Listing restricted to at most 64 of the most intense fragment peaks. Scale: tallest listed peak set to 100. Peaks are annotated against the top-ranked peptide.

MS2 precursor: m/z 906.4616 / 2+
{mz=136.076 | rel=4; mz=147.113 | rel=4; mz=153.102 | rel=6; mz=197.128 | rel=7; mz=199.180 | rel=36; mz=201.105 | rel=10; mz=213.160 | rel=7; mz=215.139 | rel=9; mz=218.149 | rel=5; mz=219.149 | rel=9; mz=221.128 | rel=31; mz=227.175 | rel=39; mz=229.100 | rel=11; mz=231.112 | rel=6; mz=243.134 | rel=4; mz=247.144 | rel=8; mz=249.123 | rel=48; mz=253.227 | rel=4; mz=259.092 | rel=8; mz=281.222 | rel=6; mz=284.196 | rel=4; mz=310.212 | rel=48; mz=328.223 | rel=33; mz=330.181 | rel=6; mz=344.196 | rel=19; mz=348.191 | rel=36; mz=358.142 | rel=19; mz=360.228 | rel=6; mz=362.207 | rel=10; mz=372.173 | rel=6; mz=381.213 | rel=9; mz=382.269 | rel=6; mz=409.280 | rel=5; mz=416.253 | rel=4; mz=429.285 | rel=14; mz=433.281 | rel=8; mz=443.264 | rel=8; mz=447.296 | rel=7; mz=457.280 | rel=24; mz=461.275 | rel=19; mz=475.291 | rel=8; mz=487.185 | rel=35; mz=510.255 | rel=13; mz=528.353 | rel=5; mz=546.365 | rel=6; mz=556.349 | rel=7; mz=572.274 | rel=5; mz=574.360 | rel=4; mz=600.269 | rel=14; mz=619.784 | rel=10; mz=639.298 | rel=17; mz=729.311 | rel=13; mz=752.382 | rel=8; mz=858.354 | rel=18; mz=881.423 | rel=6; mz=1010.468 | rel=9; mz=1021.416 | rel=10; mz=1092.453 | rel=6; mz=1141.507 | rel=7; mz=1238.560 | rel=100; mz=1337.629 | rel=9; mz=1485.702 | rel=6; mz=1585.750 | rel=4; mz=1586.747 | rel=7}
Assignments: Y immonium (136.076), y1 (147.113), internal VP (197.128), a2 (199.180), internal PM-CO (201.105), internal LT (215.139), y2 (218.149), internal FV-CO (219.149), internal TF-CO (221.128), b2 (227.175), internal PM (229.100), internal TF-H2O (231.112), internal EI (243.134), internal FV (247.144), internal TF (249.123), internal EE (259.092), b3-H2O (310.212), b3 (328.223), internal TFV-H2O (330.181), internal FVP (344.196), internal TFV (348.191), internal PME (358.142), internal LTF (362.207), internal EEI (372.173), y3 (381.213), a4 (447.296), b4-H2O (457.280), internal LTFV (461.275), b4 (475.291), internal PMEE (487.185), y4 (510.255), a5 (546.365), b5-H2O (556.349), b5 (574.360), internal PMEEI (600.269), y10^2+ (619.784), y5 (639.298), internal PMEEIE (729.311), y6 (752.382), y7 (881.423), y8 (1010.468), y9 (1141.507), y10 (1238.560), y11 (1337.629), y13 (1585.750), y13 M+1 (1586.747)
Rank 1: LLTFVPMEEIEEYAK - almost certain
Calculated monoisotopic mass: 1810.9063 Da
Error: +1.3 ppm
Bond coverage: 13 of 14
Protein: Tyrosine--tRNA ligase (tyrS, A3DDC9)
Protein's organism: Acetivibrio thermocellus
Order not fixed by the main ion series: none

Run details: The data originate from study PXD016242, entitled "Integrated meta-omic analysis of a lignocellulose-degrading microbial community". Conditions of this sample: organism: SEM1b microbial consortium (Ruminiclostridium thermocellum, Coprothermobacter proteolyticus, Methanothermobacter thermautotrophicus and others); material: cells from culture; medium: spruce cellulose medium; time: 13 h. Proteins were subjected to digestion with trypsin. MS/MS on Q Exactive, fragmentation by HCD.